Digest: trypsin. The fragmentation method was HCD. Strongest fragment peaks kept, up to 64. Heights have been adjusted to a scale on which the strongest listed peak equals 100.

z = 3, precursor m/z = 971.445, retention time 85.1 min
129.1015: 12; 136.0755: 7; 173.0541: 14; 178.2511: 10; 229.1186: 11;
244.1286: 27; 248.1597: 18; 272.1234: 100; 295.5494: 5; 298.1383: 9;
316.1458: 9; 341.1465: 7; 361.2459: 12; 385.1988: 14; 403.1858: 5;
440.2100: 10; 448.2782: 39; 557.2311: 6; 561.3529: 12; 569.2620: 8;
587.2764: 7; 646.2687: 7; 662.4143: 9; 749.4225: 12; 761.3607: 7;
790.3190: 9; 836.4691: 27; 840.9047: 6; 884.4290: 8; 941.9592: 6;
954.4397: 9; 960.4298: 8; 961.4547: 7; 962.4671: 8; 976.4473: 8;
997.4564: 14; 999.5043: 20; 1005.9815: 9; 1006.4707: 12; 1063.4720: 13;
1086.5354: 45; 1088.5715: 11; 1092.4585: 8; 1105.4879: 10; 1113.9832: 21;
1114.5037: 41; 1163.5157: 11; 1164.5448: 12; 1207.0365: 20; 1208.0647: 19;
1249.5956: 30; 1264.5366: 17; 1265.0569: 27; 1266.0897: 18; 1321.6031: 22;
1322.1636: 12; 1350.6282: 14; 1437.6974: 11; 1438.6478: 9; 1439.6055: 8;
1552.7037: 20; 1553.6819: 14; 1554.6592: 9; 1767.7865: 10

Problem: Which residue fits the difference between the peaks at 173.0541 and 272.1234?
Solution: The match is valine (V): gap 99.0693, residue mass 99.0684.

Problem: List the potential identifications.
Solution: DGVLDSVTDQDSKDSTYSM[Dioxidation]SSTLSLTK
Confidence in the match: 0.90
Competing matches: nothing close

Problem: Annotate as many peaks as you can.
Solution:
248.1597 → y2
361.2459 → y3
448.2782 → y4
561.3529 → y5
662.4143 → y6
836.4691 → y8
999.5043 → y9
1086.5354 → y10
1249.5956 → y11
1350.6282 → y12
1437.6974 → y13
1552.7037 → y14
840.9047 → y15 2+
884.4290 → y16 2+
1005.9815 → y18 2+
1063.4720 → y19 2+
1113.9832 → y20 2+
1163.5157 → y21 2+
1207.0365 → y22 2+
173.0541 → b2
272.1234 → b3
587.2764 → b6
129.1015 → y1-H2O
997.4564 → y18-NH3 2+
1105.4879 → y20-NH3 2+
569.2620 → b6-H2O
244.1286 → a3
229.1186 → int LD
136.0755 → immonium Y